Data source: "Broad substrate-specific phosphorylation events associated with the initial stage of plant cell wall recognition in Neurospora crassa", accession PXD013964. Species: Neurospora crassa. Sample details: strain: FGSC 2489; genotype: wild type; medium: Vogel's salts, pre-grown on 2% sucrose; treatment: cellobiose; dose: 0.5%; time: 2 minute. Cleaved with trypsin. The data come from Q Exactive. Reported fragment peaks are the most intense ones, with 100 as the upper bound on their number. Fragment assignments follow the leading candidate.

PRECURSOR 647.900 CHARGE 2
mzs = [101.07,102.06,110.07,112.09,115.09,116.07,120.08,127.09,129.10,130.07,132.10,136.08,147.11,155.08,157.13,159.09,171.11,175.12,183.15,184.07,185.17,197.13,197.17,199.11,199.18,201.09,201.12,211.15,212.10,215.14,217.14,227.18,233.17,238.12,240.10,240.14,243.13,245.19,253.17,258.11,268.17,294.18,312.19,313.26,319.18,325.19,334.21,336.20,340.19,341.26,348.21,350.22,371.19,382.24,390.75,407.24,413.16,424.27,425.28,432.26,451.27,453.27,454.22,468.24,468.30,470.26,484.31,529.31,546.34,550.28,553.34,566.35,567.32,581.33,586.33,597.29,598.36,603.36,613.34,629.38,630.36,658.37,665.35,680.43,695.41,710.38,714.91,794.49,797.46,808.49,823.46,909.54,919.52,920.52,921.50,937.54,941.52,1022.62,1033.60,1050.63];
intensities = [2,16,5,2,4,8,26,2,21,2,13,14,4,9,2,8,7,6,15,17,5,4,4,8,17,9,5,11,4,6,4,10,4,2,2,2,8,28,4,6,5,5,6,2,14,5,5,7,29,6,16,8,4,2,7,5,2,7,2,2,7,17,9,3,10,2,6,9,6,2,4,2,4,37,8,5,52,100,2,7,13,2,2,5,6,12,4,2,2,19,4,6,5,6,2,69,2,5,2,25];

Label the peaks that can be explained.
imm E (102.06); y1 (132.10); b2-NH3 (211.15); y2-H2O (227.18); y2 (245.19); a3 (313.26); internal-NPL (325.19); internal-PLE (340.19); b3 (341.26); b6^2 (348.21); internal-IE[+14.0157]N (371.19); internal-PLEL (453.27); internal-VIE[+14.0157]N (470.26); b4 (484.31); b5-NH3 (581.33); b5 (598.36); b6 (695.41); b7 (808.49); a8 (909.54); b8-H2O (919.52); b8-NH3 (920.52); b8 (937.54); b9-NH3 (1033.60); b9 (1050.63)

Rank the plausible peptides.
{"KVIE[+14.0157]NPLELLL": "90%"}